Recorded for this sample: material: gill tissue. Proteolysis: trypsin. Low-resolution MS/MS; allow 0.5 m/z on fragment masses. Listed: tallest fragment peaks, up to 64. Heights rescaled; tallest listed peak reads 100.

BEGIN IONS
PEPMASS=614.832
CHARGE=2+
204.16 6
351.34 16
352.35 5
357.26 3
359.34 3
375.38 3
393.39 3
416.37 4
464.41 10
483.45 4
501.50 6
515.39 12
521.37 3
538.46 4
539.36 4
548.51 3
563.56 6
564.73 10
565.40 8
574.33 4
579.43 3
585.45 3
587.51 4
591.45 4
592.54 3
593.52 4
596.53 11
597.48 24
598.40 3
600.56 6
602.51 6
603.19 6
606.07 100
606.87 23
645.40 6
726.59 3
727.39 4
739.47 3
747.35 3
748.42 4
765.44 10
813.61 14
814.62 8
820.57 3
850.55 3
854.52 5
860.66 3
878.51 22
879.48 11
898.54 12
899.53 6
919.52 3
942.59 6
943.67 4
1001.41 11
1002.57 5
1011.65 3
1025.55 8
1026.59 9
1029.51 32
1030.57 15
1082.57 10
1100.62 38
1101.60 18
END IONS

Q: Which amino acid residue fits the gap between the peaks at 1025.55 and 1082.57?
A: A difference of 57.02 is observed; it matches glycine (G), residue mass 57.02.

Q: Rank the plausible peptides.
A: KASESYVIFGK [99%]

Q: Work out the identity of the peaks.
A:
204.16 → y2
351.34 → y3
352.35 → y3 isotope
416.37 → b4
464.41 → y4
515.39 → y9++
606.07 → prec-H2O++
726.59 → y6
747.35 → b7-H2O
748.42 → b7-NH3
765.44 → b7
813.61 → y7
814.62 → y7 isotope
850.55 → a8
878.51 → b8
879.48 → b8 isotope
942.59 → y8
943.67 → y8 isotope
1011.65 → y9-H2O
1025.55 → b9
1029.51 → y9
1030.57 → y9 isotope
1082.57 → b10
1100.62 → y10
1101.60 → y10 isotope

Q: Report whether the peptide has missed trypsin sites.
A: 1 in total, after K1.

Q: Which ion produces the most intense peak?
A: The signal at m/z 606.07 corresponds to prec-H2O++, namely the whole peptide after loss of water.

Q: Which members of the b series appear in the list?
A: b4, b7, b8, b9 and b10.

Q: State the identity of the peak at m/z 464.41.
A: Identity of m/z 464.41: y4 - the last 4 residues (IFGK), charge 1+.